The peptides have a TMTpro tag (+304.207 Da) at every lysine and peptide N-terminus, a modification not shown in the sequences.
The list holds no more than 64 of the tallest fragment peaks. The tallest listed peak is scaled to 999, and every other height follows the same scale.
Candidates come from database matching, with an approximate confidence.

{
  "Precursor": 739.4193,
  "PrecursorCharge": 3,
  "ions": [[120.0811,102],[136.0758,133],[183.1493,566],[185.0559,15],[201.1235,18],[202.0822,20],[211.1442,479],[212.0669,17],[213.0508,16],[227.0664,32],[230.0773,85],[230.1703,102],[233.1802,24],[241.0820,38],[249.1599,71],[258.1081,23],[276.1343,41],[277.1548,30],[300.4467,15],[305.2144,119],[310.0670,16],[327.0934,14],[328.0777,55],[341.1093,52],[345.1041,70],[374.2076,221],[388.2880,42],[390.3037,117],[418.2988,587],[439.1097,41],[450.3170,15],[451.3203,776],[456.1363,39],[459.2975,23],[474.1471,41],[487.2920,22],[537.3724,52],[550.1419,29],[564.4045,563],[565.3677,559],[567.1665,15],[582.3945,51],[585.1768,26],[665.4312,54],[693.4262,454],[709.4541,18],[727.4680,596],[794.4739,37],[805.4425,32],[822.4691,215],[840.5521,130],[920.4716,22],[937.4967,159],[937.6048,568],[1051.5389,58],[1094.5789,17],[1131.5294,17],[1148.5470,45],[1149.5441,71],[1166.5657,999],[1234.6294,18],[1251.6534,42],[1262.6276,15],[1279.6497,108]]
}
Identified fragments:
y1 +K 451.3203
y2 +L 564.4045
y3 +Y 727.4680
y4 +L 840.5521
y5 +P 937.6048
b1 +L 418.2988
b2 +F 565.3677
b3 +Q 693.4262
b4 +E 822.4691
b5 +D 937.4967
b6 +N 1051.5389
b7 +D 1166.5657
b8 +I 1279.6497
y3-H2O 709.4541
b4-NH3 805.4425
b5-NH3 920.4716
b7-H2O 1148.5470
b7-NH3 1149.5441
b8-NH3 1262.6276
a1 390.3037
a2 537.3724
a3 665.4312
a4 794.4739
a8 1251.6534
internal-IP-CO 183.1493
internal-DN-CO 202.0822
internal-IP 211.1442
internal-DN 230.0773
internal-LY-CO 249.1599
internal-QE 258.1081
internal-FQ 276.1343
internal-LY 277.1548
internal-DND 345.1041
internal-PLY 374.2076
internal-EDND 474.1471
internal-IPLY 487.2920
immonium F 120.0811
immonium Y 136.0758
tag ion 305.2144
Possible identities:
1. LFQEDNDIPLYLK	99%
Modifications: only the fixed ones; Formula: C91[13C]14H164N18[15N]4O29; Monoisotopic mass: 2215.2386 Da; Explained intensity: 92%; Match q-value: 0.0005; Measured neutral mass: 2215.236 Da

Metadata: The sample comes from Homo sapiens. Conditions of this sample: material: left ventricular myocardium. The protein sample was treated with trypsin for digestion. The instrument in this experiment was Q Exactive HF-X. Charge deconvolution was applied to those fragments whose charge was readable.